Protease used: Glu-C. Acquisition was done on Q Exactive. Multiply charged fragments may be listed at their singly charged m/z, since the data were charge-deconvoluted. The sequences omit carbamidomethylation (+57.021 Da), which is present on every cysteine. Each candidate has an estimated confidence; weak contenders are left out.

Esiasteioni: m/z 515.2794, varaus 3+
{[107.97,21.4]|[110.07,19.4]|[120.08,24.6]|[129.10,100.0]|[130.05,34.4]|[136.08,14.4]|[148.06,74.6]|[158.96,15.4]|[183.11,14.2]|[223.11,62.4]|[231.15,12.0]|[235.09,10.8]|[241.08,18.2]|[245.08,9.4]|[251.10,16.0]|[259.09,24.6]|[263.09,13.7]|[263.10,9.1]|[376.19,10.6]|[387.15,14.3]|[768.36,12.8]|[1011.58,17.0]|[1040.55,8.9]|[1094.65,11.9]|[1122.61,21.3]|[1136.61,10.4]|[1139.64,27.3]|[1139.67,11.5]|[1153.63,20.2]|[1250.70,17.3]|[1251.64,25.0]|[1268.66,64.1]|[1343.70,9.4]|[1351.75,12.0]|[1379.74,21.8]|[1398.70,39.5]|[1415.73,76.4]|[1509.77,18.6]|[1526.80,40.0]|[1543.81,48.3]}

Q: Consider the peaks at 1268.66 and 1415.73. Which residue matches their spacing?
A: The observed gap, 147.07, agrees with the residue mass of phenylalanine (F), 147.07.

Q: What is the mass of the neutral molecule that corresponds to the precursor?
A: 1542.816 Da; that is (m/z − 1.00728) times 3.

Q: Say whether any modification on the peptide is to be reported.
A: None to report.

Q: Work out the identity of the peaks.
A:
y1 +E 148.06
y8 1040.55
y9 +L 1153.63
y10 +D 1268.66
y11 +F 1415.73
b9 1139.67
y1-H2O 130.05
y2-H2O 259.09
y3-H2O 387.15
y4-NH3 2+ 263.10
y9-NH3 1136.61
y10-NH3 1251.64
y11-NH3 1398.70
b10-NH3 1250.70
b11-NH3 1379.74
int(FDL) 376.19
H immonium 110.07
F immonium 120.08

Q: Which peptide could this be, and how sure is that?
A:
  KFDLLKRTHQEE (firm)

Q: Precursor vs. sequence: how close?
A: The calculated value is m/z 515.2791, and the resulting error is +0.6 ppm.

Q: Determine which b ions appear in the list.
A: b9.

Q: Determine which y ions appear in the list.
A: y1, y8, y9, y10 and y11.

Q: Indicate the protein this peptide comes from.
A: Septin-11 (SEPTIN11, Q9NVA2), residues 366 to 377.